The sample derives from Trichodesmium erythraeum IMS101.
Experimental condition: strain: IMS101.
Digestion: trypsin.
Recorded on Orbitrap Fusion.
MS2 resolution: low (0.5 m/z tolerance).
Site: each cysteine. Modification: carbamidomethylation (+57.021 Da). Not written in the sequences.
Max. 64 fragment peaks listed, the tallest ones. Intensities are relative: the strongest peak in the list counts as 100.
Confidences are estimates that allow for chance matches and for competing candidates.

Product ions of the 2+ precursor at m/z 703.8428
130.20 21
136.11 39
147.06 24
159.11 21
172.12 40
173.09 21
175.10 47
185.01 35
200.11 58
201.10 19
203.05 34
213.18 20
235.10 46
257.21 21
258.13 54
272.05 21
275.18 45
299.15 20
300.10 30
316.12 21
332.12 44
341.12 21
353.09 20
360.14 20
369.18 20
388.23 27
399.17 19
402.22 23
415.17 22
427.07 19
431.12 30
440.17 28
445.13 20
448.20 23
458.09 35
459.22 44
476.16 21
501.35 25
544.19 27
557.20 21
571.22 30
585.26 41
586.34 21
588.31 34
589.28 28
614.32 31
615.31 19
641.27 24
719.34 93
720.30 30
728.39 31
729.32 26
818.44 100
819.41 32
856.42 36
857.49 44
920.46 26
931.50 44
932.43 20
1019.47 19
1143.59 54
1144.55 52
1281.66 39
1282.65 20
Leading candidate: DSN[+0.9840]GTLVMEALQK, good, 90%
Molecular formula: C58H99N15O23S
Theoretical neutral mass: 1405.6759 Da
Precursor error: -3.4 ppm
Backbone bonds with an ion: 9 of 12
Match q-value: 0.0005
Protein match: Fungal lipase-type domain-containing protein (Tery_3825, Q10Y05)
Residues: 176-188
Protein's organism: Trichodesmium erythraeum
Precursor neutral mass: 1405.671 Da
Stretches of unproven order: D1-S2, N3-T5
Ion assignments:
818.44  y7+
719.34  y6+
175.10  a2+
275.18  y2+
459.22  y4+
931.50  y8+
185.01  b2-H2O+
458.09  b5-H2O+
588.31  y5+
203.05  b2+
300.10  b3-H2O+
571.22  b6-H2O+
720.30  y6+ iso1
388.23  y3+
147.06  y1+
448.20  a5+
257.21  y2-H2O+
476.16  b5+
932.43  y8+ iso1
360.14  y6++
1019.47  b10+